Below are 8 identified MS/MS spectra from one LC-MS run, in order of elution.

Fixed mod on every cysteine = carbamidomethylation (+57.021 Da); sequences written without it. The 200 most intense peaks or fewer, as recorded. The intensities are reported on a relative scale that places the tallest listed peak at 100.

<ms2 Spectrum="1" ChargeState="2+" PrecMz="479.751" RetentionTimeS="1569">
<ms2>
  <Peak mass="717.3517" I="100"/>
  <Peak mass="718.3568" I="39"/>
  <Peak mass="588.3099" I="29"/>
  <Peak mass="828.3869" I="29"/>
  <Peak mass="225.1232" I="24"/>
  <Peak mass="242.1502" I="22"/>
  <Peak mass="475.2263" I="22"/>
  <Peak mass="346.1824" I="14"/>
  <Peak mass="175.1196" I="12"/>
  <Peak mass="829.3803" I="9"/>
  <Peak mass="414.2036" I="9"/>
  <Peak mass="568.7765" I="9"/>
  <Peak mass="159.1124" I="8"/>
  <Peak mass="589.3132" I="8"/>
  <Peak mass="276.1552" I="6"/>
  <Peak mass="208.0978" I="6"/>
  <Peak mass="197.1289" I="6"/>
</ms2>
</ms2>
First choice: LQEIENGR - confident, 99%
Annotation: 175.1196 = y1, 225.1232 = b2-NH3, 242.1502 = b2, 346.1824 = y3, 414.2036 = y7-H2O(2+), 475.2263 = y4, 588.3099 = y5, 589.3132 = y5 iso1, 717.3517 = y6, 718.3568 = y6 iso1, 828.3869 = y7-NH3

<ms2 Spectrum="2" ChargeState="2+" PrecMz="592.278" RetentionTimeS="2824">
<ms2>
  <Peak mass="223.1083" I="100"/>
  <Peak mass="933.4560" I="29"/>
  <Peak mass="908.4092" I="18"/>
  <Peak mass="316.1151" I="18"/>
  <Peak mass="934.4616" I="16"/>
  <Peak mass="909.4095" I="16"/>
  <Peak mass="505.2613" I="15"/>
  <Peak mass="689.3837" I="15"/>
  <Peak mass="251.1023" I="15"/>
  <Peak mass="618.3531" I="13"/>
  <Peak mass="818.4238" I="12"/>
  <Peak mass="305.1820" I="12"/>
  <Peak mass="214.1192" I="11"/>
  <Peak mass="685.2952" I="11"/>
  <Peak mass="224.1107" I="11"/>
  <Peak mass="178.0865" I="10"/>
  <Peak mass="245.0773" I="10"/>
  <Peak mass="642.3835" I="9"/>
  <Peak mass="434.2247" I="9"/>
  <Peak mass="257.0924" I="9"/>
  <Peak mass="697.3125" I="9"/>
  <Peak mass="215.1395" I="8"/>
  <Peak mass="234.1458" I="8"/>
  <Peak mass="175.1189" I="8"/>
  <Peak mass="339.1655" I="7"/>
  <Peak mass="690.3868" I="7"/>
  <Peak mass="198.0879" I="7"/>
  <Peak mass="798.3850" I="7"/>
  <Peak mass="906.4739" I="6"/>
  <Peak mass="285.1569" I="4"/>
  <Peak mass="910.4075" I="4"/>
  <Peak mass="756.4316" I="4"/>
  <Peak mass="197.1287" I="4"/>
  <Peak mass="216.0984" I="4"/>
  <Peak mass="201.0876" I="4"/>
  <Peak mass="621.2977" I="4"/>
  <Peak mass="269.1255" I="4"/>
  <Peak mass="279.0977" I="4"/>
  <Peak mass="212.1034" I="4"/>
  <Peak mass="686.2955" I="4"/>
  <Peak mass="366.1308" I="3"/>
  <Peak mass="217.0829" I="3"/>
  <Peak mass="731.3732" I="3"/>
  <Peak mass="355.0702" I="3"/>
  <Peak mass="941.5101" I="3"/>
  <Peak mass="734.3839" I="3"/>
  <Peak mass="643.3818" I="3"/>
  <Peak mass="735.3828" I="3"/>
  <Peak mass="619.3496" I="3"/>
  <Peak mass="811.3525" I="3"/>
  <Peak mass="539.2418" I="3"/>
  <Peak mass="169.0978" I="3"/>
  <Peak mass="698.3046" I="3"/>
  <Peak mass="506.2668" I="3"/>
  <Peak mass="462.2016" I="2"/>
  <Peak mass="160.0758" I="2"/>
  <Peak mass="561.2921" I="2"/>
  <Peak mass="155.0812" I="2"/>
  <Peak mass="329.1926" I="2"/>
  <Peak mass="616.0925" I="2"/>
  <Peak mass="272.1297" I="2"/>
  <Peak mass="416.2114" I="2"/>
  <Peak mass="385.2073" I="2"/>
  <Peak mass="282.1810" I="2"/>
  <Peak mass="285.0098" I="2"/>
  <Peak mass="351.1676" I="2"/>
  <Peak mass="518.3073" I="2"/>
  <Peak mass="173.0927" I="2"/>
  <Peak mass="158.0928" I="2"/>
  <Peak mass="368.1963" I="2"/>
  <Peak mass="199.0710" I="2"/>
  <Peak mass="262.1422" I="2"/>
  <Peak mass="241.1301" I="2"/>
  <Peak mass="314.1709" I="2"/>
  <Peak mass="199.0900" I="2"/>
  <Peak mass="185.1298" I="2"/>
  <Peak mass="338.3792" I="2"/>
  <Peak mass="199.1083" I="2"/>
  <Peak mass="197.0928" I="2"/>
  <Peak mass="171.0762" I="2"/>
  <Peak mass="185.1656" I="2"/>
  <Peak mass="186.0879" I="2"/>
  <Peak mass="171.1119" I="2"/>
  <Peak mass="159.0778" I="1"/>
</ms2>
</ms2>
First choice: SYDEALAEASK - confident, 99%
Annotation: 159.0778 = int AS, 173.0927 = int EA-CO, 185.1298 = int AL, 201.0876 = int EA, 217.0829 = int DE-CO, 223.1083 = a2, 224.1107 = a2 iso1, 234.1458 = y2, 245.0773 = int DE, 251.1023 = b2, 279.0977 = int YD, 305.1820 = y3, 314.1709 = int EAL, 316.1151 = int DEA, 366.1308 = b3, 385.2073 = int EALA, 416.2114 = y4-H2O, 434.2247 = y4, 505.2613 = y5, 506.2668 = y5 iso1, 618.3531 = y6, 689.3837 = y7, 690.3868 = y7 iso1, 818.4238 = y8, 933.4560 = y9, 934.4616 = y9 iso1

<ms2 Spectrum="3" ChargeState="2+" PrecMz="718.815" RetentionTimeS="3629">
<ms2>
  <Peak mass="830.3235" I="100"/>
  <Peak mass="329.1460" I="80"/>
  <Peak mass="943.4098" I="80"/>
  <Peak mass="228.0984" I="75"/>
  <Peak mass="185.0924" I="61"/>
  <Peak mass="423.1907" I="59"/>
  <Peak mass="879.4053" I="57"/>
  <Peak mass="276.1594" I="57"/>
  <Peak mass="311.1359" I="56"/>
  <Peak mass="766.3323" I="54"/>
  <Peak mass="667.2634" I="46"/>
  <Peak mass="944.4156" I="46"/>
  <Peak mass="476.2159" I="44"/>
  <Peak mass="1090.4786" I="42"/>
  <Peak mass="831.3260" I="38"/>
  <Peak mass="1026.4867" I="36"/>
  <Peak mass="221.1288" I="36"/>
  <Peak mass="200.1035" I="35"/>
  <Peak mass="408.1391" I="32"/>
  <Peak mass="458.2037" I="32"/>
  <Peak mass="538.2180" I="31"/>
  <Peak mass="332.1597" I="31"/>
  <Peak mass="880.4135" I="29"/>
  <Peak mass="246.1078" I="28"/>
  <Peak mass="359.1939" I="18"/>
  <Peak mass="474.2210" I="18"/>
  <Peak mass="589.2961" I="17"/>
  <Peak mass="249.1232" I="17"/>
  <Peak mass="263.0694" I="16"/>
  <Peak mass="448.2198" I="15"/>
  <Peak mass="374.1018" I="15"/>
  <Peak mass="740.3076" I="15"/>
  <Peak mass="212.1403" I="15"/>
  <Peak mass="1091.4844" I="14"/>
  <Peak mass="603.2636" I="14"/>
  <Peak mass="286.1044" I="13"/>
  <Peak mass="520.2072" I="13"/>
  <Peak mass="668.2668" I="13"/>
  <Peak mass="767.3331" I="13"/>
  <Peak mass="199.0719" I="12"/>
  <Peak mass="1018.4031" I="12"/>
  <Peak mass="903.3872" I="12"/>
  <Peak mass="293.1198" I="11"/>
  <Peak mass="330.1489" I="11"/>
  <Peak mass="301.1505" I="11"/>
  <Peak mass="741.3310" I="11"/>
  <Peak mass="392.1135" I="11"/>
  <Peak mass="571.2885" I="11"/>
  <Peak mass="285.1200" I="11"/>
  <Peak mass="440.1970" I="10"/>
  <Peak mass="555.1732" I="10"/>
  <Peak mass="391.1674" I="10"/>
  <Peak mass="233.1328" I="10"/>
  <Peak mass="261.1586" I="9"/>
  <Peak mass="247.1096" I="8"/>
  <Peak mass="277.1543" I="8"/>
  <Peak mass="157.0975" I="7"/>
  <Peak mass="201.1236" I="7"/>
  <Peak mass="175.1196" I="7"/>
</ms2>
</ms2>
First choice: SGTTFLYEDM[Oxidation]KE - confident, 99%
Annotation: 221.1288 = int TF-CO, 228.0984 = b3-H2O, 246.1078 = b3, 247.1096 = b3 iso1, 249.1232 = int TF, 261.1586 = int FL, 263.0694 = int DM[Oxidation], 276.1594 = y2, 277.1543 = int LY, 329.1460 = b4-H2O, 330.1489 = b4-H2O iso1, 359.1939 = y3-CH4SO, 374.1018 = int EDM[Oxidation]-H2O, 391.1674 = int DM[Oxidation]K, 392.1135 = int EDM[Oxidation], 408.1391 = int YED, 423.1907 = y3, 474.2210 = y4-CH4SO, 476.2159 = b5-H2O, 520.2072 = y4-H2O, 538.2180 = y4, 555.1732 = int YEDM[Oxidation], 589.2961 = b6-H2O, 603.2636 = y5-CH4SO, 667.2634 = y5, 668.2668 = y5 iso1, 830.3235 = y6, 831.3260 = y6 iso1, 879.4053 = y7-CH4SO, 880.4135 = y7-CH4SO iso1, 943.4098 = y7, 944.4156 = y7 iso1, 1090.4786 = y8, 1091.4844 = y8 iso1

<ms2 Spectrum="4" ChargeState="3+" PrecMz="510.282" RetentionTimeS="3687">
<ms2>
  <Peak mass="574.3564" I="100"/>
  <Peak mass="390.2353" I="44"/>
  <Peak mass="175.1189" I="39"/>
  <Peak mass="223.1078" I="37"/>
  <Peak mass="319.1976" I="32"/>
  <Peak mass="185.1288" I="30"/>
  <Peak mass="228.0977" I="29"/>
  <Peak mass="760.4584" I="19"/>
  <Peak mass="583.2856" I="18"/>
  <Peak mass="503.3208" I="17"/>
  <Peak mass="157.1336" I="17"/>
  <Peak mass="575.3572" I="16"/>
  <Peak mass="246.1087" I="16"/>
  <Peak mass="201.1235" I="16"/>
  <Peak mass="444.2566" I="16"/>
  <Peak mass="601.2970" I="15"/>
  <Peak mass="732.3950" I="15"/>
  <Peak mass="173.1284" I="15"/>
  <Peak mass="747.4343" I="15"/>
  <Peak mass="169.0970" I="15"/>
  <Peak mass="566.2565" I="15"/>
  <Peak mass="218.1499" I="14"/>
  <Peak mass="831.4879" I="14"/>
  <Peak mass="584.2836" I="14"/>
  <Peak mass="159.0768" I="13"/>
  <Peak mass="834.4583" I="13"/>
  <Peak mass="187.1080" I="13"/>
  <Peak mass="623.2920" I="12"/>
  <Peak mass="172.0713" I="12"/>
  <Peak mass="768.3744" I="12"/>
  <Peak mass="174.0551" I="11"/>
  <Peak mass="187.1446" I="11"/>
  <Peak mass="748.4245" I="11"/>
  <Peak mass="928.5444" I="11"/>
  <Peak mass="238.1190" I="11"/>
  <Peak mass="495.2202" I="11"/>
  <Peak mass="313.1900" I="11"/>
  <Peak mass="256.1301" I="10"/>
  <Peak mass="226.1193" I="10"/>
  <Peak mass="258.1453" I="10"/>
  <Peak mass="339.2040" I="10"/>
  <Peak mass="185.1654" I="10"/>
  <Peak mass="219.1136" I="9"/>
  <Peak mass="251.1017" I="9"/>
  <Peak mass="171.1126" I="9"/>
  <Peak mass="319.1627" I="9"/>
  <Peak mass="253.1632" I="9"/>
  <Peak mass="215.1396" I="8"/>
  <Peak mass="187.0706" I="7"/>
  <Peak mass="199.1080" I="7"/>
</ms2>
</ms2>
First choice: SGTLGNAPASVAIATAK - confident, 99%
Annotation: 157.1336 = int AI-CO, 159.0768 = int GT, 169.0970 = int AP, 171.1126 = int LG, 172.0713 = int GN, 185.1288 = int AI, 187.1080 = y4-NH3(2+), 187.1446 = int TL-CO, 201.1235 = y2-NH3, 215.1396 = int TL, 218.1499 = y2, 228.0977 = b3-H2O, 238.1190 = int PAS-H2O, 246.1087 = b3, 256.1301 = int PAS, 258.1453 = int ASV, 319.1976 = y3, 390.2353 = y4, 503.3208 = y5, 574.3564 = y6, 575.3572 = y6 iso1, 583.2856 = b7-H2O, 584.2836 = b7-H2O iso1, 601.2970 = b7, 760.4584 = y8, 831.4879 = y9, 928.5444 = y10

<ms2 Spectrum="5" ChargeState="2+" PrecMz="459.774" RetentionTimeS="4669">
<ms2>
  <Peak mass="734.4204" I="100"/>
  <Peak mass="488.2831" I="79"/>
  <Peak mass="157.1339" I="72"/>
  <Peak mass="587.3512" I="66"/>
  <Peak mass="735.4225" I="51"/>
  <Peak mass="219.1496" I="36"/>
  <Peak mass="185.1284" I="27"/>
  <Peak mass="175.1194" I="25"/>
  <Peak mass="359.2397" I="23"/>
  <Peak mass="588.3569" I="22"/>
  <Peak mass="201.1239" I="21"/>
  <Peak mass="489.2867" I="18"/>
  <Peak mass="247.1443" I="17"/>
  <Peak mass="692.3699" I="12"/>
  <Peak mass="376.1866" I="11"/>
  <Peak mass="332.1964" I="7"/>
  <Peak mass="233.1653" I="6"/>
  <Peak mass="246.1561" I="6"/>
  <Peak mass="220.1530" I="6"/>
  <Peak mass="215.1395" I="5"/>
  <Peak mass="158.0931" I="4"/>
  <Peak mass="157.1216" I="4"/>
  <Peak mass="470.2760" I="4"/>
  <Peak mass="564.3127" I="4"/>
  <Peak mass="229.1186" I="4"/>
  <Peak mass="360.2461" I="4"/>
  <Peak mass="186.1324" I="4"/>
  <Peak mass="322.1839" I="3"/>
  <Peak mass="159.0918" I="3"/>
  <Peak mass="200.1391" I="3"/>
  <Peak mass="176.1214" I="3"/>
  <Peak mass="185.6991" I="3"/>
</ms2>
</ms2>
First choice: ALFVEIAR - confident, 99%
Annotation: 157.1339 = a2, 158.0931 = y1-NH3, 175.1194 = y1, 176.1214 = y1 iso1, 185.1284 = b2, 186.1324 = b2 iso1, 201.1239 = int VE-CO, 219.1496 = int FV-CO, 220.1530 = int FV-CO iso1, 229.1186 = int VE, 246.1561 = y2, 247.1443 = int FV, 332.1964 = b3, 359.2397 = y3, 360.2461 = y3 iso1, 376.1866 = int FVE, 470.2760 = y4-H2O, 488.2831 = y4, 489.2867 = y4 iso1, 587.3512 = y5, 588.3569 = y5 iso1, 734.4204 = y6, 735.4225 = y6 iso1

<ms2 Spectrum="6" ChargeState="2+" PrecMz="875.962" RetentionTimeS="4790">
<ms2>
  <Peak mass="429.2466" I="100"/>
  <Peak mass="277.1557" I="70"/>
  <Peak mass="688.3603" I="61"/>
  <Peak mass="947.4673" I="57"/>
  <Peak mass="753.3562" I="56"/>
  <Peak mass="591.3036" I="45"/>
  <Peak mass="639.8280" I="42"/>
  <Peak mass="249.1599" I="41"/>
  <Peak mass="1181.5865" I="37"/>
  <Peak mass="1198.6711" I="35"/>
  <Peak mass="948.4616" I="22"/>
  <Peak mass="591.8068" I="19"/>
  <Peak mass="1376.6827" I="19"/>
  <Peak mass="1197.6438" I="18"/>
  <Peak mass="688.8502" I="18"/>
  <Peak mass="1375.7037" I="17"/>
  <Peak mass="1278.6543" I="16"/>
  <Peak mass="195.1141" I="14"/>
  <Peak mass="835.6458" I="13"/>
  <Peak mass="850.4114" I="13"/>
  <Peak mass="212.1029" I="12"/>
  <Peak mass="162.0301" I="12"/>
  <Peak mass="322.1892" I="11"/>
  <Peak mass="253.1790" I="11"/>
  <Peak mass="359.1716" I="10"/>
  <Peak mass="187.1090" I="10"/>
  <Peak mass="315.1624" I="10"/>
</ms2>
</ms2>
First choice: IYVPPPPQPFADPNAK - probable, 90%
Annotation: 195.1141 = int PP, 212.1029 = int PN, 249.1599 = a2, 277.1557 = b2, 429.2466 = y4, 591.3036 = y11(2+), 591.8068 = y11(2+) iso1, 639.8280 = y12(2+), 688.3603 = y13(2+), 1181.5865 = y11, 1278.6543 = y12, 1375.7037 = y13

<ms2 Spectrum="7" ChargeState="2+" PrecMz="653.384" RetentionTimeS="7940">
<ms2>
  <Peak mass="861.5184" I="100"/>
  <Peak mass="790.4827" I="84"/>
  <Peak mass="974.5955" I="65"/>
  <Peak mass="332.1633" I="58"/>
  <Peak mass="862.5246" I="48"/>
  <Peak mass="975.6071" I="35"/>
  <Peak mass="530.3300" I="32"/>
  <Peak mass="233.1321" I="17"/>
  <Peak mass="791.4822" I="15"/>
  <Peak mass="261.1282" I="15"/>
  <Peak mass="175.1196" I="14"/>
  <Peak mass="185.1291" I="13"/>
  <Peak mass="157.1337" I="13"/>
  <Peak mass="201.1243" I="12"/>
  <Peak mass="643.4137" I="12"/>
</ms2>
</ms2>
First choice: LAM[Oxidation]LAFLELIR - confident, 99%
Annotation: 157.1337 = a2, 175.1196 = y1, 185.1291 = b2, 233.1321 = int M[Oxidation]L-CO, 261.1282 = int M[Oxidation]L, 332.1633 = b3, 530.3300 = y4, 643.4137 = y5, 790.4827 = y6, 791.4822 = y6 iso1, 861.5184 = y7, 862.5246 = y7 iso1, 974.5955 = y8, 975.6071 = y8 iso1

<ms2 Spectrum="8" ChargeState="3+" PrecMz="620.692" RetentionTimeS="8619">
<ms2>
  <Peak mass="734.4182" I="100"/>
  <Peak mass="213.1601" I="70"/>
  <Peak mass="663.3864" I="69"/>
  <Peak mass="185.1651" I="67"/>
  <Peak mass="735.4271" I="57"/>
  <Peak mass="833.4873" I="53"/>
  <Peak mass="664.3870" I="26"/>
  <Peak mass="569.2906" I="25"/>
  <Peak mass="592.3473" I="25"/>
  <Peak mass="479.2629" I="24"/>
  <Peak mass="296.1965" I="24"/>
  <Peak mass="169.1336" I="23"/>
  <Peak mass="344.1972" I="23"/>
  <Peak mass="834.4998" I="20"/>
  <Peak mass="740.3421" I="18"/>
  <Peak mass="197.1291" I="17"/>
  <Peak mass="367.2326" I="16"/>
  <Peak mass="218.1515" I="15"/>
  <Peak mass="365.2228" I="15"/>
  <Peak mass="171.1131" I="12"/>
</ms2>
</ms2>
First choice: VLFPVVASDVVAAINFAK - probable, 90%
Annotation: 169.1336 = int PV-CO, 171.1131 = int VA, 185.1651 = a2, 197.1291 = int PV, 213.1601 = b2, 218.1515 = y2, 296.1965 = int PVV, 344.1972 = int FPV, 365.2228 = y3, 367.2326 = int PVVA, 479.2629 = y4, 569.2906 = int PVVASD, 592.3473 = y5, 663.3864 = y6, 664.3870 = y6 iso1, 734.4182 = y7, 735.4271 = y7 iso1, 833.4873 = y8

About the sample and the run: Sample conditions: organism: Thalassiosira pseudonana; strain: CCMP1335; material: whole cells; treatment: cobalt added (no zinc); time: log phase; medium: EDTA-buffered trace metal seawater medium. The digesting enzyme was trypsin. What were the spectra measured on? Q Exactive.